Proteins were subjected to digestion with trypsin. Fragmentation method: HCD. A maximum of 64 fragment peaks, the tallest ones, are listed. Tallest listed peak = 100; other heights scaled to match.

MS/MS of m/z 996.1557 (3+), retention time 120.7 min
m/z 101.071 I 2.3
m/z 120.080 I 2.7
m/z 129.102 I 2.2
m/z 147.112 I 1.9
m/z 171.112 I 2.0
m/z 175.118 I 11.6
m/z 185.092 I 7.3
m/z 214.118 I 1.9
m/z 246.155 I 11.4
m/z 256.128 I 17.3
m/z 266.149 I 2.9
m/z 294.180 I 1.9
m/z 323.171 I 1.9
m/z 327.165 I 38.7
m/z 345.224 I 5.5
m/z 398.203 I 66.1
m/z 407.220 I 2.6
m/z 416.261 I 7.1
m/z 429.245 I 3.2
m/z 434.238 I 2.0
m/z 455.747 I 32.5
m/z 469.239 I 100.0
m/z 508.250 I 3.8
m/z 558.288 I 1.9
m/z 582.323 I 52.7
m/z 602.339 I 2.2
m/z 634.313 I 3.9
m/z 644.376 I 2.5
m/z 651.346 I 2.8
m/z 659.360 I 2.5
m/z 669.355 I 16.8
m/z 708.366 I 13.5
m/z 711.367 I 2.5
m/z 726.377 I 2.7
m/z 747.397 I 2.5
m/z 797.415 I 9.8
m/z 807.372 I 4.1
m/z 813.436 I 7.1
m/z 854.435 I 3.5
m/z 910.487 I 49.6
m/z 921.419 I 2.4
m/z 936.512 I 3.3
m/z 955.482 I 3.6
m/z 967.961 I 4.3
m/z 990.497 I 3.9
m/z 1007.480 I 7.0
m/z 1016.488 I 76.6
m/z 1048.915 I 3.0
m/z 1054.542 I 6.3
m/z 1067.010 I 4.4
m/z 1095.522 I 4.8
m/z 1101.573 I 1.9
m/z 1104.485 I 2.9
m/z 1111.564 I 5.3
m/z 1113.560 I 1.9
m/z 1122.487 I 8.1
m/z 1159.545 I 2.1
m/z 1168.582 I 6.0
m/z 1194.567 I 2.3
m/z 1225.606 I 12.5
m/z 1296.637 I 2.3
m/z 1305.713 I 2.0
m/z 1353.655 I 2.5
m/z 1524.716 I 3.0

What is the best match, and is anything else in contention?
(+42.01)-AAAAAALSGAGTPPAGGGAGGGGAGGGGSPPGGWAVAR, high

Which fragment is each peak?
m/z 171.11: AV internal
m/z 175.12: y1
m/z 185.09: b2
m/z 214.12: AAA internal
m/z 246.16: y2
m/z 256.13: b3
m/z 266.15: PPA internal
m/z 323.17: PPAG internal
m/z 327.17: b4
m/z 345.22: y3
m/z 398.20: b5
m/z 407.22: y8^2+
m/z 416.26: y4
m/z 455.75: y9^2+
m/z 469.24: b6
m/z 582.32: b7
m/z 602.34: y5
m/z 651.35: b8-H2O
m/z 659.36: y6
m/z 669.36: b8
m/z 708.37: b9-H2O
m/z 726.38: b9
m/z 797.42: b10
m/z 813.44: y8
m/z 854.44: b11
m/z 910.49: y9
m/z 955.48: b12
m/z 967.96: y25^2+
m/z 1007.48: y26-H2O^2+
m/z 1016.49: y26^2+
m/z 1054.54: y11
m/z 1067.01: y27^2+
m/z 1095.52: y28^2+
m/z 1111.56: y12
m/z 1159.55: y30^2+
m/z 1168.58: y13
m/z 1225.61: y14
m/z 1296.64: y15
m/z 1353.66: y16
m/z 1524.72: y19